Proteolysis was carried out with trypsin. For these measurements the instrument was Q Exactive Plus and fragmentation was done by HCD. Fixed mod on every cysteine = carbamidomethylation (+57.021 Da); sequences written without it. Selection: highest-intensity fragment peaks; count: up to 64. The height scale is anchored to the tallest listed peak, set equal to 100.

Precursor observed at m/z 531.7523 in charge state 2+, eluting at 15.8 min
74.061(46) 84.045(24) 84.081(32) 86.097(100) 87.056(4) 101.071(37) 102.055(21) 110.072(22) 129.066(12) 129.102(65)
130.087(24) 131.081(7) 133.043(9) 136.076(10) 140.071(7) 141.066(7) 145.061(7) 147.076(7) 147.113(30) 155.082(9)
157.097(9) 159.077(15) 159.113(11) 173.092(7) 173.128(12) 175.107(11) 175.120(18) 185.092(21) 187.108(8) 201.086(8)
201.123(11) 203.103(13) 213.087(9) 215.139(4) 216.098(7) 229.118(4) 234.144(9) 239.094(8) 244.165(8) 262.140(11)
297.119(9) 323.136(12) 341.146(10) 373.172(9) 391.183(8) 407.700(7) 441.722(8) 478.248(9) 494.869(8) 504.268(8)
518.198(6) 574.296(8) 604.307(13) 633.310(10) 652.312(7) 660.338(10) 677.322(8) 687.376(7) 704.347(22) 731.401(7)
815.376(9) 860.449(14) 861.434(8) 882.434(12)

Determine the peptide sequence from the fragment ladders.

Neutral precursor mass: 1061.490 Da, from m/z 531.7523 at charge 2+.

y ions, from the C-terminus, starting at water plus a proton (19.018):
y1 147.113: +128.095 = K
y2 262.140: +115.027 = D
y3 391.183: +129.043 = E
y4 504.268: +113.085 = L/I
y5 633.310: +129.042 = E
y6 704.347: +71.037 = A
Last y ion to whole peptide (MH+): 358.15 = a gap (residues unknown)

Partial sequence: (358.15 Da)AELEDK. Leu and Ile weigh the same, so both are written L.

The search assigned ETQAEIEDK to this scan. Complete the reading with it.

The gap of 358.15 is ETQ, calculated 358.149.
The peptide's calculated mass is 1061.488 Da.

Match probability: 99%
Ion assignments: 74.061: imm. T | 84.045: imm. E-H2O | 84.081: imm. K-NH3 | 86.097: imm. L/I | 101.071: imm. Q | 102.055: a1 | 129.102: y1-H2O | 130.087: y1-NH3 | 147.113: y1 | 203.103: a2 | 213.087: b2-H2O | 262.140: y2 | 341.146: b3-H2O | 373.172: y3-H2O | 391.183: y3 | 407.700: y7-H2O^2+ | 504.268: y4 | 633.310: y5 | 704.347: y6 | 815.376: y7-NH3